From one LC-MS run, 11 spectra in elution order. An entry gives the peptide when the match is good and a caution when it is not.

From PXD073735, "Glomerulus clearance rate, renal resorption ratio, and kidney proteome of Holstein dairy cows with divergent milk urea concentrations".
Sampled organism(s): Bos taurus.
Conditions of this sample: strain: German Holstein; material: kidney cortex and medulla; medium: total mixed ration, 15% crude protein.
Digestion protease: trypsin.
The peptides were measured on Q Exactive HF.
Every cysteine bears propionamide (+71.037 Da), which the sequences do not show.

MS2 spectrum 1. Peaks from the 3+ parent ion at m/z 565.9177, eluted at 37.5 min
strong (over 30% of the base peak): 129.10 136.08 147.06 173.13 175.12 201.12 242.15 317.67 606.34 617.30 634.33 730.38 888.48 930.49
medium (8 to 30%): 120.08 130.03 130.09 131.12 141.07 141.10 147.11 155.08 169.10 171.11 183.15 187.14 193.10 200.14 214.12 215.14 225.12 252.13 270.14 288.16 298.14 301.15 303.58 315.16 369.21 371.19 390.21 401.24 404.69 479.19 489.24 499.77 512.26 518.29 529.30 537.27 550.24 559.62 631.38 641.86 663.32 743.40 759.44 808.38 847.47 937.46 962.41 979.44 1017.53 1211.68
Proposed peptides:
1) AGSDGESIGNCPFSQR 90%
Precursor error: -0.3 ppm | Explained intensity: 25%
Interpreted peaks:
175.12  y1
390.21  y3
537.27  y4
634.33  y5
317.67  y5^2
808.38  y6
404.69  y6^2
979.44  y8
617.30  y5-17
962.41  y8-17
120.08  Imm-F
Looks chimeric with: ISSLLQDAQR, 2+, precursor 565.81. Ions: b2 201.12, b3 288.16, b4 401.24, y4 489.24, y6 730.38, y8 930.49, y9 1017.53

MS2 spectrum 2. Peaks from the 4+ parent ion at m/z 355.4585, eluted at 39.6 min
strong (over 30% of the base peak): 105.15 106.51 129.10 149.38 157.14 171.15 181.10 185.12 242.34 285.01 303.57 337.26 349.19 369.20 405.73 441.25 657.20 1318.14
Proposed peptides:
1) EPVVLALAEKHGR 90%
Precursor error: +0.5 ppm | Explained intensity: 27% | Species: Bos taurus
Interpreted peaks:
369.20  y3
349.19  y6^2
405.73  y7^2
441.25  y8^2

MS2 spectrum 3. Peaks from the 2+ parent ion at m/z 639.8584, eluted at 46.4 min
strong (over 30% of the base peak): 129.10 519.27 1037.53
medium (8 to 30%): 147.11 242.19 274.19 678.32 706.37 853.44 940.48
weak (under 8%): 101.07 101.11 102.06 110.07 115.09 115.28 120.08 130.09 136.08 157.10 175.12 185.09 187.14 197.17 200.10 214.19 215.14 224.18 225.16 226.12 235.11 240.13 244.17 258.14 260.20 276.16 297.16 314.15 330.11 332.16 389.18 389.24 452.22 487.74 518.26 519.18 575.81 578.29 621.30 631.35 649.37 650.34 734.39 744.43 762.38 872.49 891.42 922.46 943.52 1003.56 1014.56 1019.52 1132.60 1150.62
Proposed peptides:
1) KLPSFGPYLEK 99%
Precursor error: +0.2 ppm | Explained intensity: 79% | Species: Bos taurus
Interpreted peaks:
147.11  y1
276.16  y2
389.24  y3
706.37  y6
853.44  y7
940.48  y8
1037.53  y9
519.27  y9^2
1150.62  y10
575.81  y10^2
242.19  b2
1003.56  b9
1132.60  b10
129.10  y1-18
130.09  y1-17
258.14  y2-18
922.46  y8-18
1019.52  y9-18
224.18  b2-18
225.16  b2-17
101.11  a1
214.19  a2
631.35  prec-17^2
157.10  int PS-28
185.09  int PS
235.11  int SF
314.15  int PSF-18
332.16  int PSF
389.18  int PSFG
102.06  Imm-E
120.08  Imm-F
136.08  Imm-Y
Looks chimeric with: YRETQPQAAQLLEDVR, 3+, precursor 639.67. Ions: y1 175.12, y2 274.19, y4 518.26, b5 678.32, y6 744.43, y7 872.49, y8 943.52, y9 1014.56

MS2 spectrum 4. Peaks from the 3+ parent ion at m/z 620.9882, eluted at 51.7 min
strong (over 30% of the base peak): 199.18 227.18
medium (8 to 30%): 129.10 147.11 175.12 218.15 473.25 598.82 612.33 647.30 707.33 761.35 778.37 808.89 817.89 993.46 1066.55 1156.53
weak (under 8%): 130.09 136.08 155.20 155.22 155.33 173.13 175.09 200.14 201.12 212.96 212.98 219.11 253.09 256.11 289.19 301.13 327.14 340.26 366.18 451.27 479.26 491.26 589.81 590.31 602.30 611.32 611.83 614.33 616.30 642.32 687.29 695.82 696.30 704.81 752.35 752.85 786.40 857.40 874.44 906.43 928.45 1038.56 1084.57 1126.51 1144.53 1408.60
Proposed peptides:
1) ILLLDEATSALDNESEK 90%
Precursor error: +3.4 ppm | Explained intensity: 45% | Species: Bos taurus
Interpreted peaks:
147.11  y1
647.30  y12^2
1408.60  y13
704.81  y13^2
761.35  y14^2
817.89  y15^2
874.44  y16^2
227.18  b2
340.26  b3
129.10  y1-18
130.09  y1-17
695.82  y13-18^2
696.30  y13-17^2
752.35  y14-18^2
752.85  y14-17^2
808.89  y15-18^2
199.18  a2

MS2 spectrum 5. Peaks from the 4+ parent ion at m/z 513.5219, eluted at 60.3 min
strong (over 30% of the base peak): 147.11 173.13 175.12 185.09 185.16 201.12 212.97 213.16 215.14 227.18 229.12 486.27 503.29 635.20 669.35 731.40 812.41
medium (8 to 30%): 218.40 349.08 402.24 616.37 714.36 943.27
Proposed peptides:
1) ILATPPEEDAPSVDITNIR 90%
Precursor error: +0.1 ppm | Explained intensity: 27% | Species: Bos taurus
Interpreted peaks:
175.12  y1
402.24  y3
503.29  y4
616.37  y5
731.40  y6
227.18  b2
486.27  y4-17

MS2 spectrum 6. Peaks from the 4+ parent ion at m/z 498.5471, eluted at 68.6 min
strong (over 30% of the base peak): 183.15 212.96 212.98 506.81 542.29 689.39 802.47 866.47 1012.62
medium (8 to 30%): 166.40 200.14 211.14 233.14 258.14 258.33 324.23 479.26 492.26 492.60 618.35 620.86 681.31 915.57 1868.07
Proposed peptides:
1) KEGGLGPLNIPLLADVTRK 90%
Precursor error: +0.9 ppm | Explained intensity: 68% | Species: Bos taurus
Interpreted peaks:
618.35  y5
689.39  y6
802.47  y7
915.57  y8
1012.62  y9
506.81  y9^2
258.14  b2
542.29  b6
866.47  b9
183.15  int PL-28
211.14  int PL
324.23  int IPL

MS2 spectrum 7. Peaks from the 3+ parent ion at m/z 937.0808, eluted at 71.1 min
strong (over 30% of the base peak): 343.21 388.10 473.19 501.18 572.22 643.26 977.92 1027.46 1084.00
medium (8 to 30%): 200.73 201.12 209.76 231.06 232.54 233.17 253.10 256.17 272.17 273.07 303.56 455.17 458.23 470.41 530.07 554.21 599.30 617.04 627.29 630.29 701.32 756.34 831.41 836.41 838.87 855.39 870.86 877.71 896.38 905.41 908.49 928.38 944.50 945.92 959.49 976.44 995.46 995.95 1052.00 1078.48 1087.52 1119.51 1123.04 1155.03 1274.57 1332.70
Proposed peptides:
1) [Acetyl]-DDDIAALVVDNGSGM[Oxidation]CKAGFAGDDAPR 99%
Precursor error: -4.4 ppm | Explained intensity: 74% | Species: Bos taurus
Interpreted peaks:
272.17  y2
343.21  y3
458.23  y4
630.29  y6
701.32  y7
905.41  y9
976.44  y10
870.86  y17^2
928.38  y18^2
977.92  y19^2
1027.46  y20^2
1084.00  y21^2
1119.51  y22^2
1155.03  y23^2
273.07  b2
388.10  b3
501.18  b4
572.22  b5
643.26  b6
756.34  b7
855.39  b8
1087.52  y11-17
838.87  y17-64^2
945.92  y19-64^2
995.46  y20-64^2
554.21  b5-18
473.19  a4
231.06  int DD
256.17  int IAA

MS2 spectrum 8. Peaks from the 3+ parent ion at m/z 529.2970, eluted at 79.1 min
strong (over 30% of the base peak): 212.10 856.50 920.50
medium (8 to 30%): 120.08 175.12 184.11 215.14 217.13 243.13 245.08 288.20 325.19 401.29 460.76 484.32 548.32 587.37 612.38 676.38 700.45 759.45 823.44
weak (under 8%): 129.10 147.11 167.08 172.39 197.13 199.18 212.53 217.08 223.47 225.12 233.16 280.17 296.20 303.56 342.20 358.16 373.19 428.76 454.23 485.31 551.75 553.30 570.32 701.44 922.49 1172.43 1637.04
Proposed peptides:
1) ELVPNIPFQM[Oxidation]LLR 99%
Precursor error: -0.4 ppm | Explained intensity: 54% | Species: Bos taurus
Interpreted peaks:
175.12  y1
288.20  y2
401.29  y3
548.32  y4
676.38  y5
823.44  y6
920.50  y7
460.76  y7^2
243.13  b2
342.20  b3
553.30  b5
484.32  y4-64
612.38  y5-64
759.45  y6-64
856.50  y7-64
428.76  y7-64^2
225.12  b2-18
215.14  a2
325.19  int PNI
373.19  int PFQ
120.08  Imm-F

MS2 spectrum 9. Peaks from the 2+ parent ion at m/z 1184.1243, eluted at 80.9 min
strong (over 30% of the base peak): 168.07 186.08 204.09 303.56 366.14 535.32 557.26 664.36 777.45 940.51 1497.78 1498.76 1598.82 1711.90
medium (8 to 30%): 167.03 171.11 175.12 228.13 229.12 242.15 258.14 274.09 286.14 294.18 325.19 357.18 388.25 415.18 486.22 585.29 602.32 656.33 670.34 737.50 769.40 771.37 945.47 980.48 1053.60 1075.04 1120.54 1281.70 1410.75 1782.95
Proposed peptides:
1) AVVGEEALTSEDLLYLEFLQK 99%
Precursor error: +3.5 ppm | Explained intensity: 49% | Species: Bos taurus
Interpreted peaks:
388.25  y3
535.32  y4
664.36  y5
777.45  y6
940.51  y7
1053.60  y8
1281.70  y10
1410.75  y11
1497.78  y12
1598.82  y13
1711.90  y14
1782.95  y15
171.11  b2
585.29  b6
656.33  b7
769.40  b8
258.14  y2-17
229.12  int DL
242.15  int LQ
415.18  int VGEE

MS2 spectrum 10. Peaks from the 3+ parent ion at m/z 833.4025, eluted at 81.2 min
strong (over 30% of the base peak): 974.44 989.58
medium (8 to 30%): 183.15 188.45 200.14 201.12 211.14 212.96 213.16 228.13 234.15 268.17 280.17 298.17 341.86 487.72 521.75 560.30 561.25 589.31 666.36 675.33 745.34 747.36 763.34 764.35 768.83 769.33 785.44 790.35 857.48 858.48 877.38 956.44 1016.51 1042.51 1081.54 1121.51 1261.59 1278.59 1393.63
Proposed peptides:
1) GLGMGM[Oxidation]TVPISFAVFPSDDGDLQK 55%
2) GLGM[Oxidation]GMTVPISFAVFPSDDGDLQK 35%
Same sequence; the site is what is uncertain.
Interpreted peaks for the first candidate:
560.30  y5
675.33  y6
790.35  y7
877.38  y8
974.44  y9
487.72  y9^2
1121.51  y10
561.25  y10^2
228.13  b3
763.34  b8
956.44  y9-18
745.34  b8-18
1042.51  b11-18
200.14  a3
183.15  int PI-28
201.12  int TV
211.14  int PI

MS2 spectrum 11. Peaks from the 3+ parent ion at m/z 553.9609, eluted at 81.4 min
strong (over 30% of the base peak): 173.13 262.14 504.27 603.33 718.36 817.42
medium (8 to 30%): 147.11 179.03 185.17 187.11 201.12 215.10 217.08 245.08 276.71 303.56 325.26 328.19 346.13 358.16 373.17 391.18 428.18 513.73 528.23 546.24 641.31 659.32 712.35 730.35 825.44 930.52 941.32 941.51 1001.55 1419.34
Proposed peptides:
1) SLTDELALVDVLEDK 99%
Precursor error: -0.3 ppm | Explained intensity: 86%
Interpreted peaks:
147.11  y1
262.14  y2
391.18  y3
504.27  y4
603.33  y5
718.36  y6
817.42  y7
930.52  y8
1001.55  y9
201.12  b2
546.24  b5
659.32  b6
730.35  b7
373.17  y3-18
528.23  b5-18
641.31  b6-18
712.35  b7-18
825.44  b8-18
173.13  a2
187.11  int VD-28
215.10  int VD
217.08  int TD
245.08  int DE
328.19  int LVD
346.13  int TDE
358.16  int DEL